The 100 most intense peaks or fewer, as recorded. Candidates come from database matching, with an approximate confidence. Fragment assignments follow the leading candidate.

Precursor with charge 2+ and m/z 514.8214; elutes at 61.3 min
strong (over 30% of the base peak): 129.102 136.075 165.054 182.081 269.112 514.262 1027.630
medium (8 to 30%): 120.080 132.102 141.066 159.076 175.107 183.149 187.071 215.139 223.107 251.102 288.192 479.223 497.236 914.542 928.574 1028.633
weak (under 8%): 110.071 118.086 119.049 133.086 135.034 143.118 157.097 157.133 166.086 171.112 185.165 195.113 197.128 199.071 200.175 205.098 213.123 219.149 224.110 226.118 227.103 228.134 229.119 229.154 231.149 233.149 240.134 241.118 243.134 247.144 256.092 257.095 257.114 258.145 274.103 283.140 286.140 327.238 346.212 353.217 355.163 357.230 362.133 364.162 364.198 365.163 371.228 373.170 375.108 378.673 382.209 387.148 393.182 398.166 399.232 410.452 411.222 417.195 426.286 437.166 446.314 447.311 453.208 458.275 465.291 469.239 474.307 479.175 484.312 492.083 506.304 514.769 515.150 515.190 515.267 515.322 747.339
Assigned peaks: 118.086 y1, 175.107 y2, 288.192 y3, 258.145 b2, 371.228 b3, 484.312 b4, 157.097 y2-H2O, 240.134 b2-H2O, 241.118 b2-NH3, 353.217 b3-H2O, 506.304 prec-NH3²⁺, 1028.633 prec
Top hit: KEILKEIGV
Estimated confidence: 0.90
Elemental formula: C47H85N11O14
Error: +0.5 ppm
From protein: General transcription factor IIF subunit 2 (GTF2F2, P13984)
Taxon: Homo sapiens
Measured neutral mass: 1027.628 Da

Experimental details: Sampled organism(s): Homo sapiens. The study examines how the CDK4/6 inhibitor abemaciclib remodels the MHC class I immunopeptidome of breast cancer cells. This dataset covers HR+ CAMA-1 cells treated with abemaciclib or DMSO vehicle, with MHC-I associated peptides analysed by label-free LC-MS/MS. Sample details: strain: CAMA-1; material: cell line; health: breast adenocarcinoma (HR+); treatment: abemaciclib. The peptides under study were measured in the absence of a protease digestion step. Analysis was carried out on LTQ FT.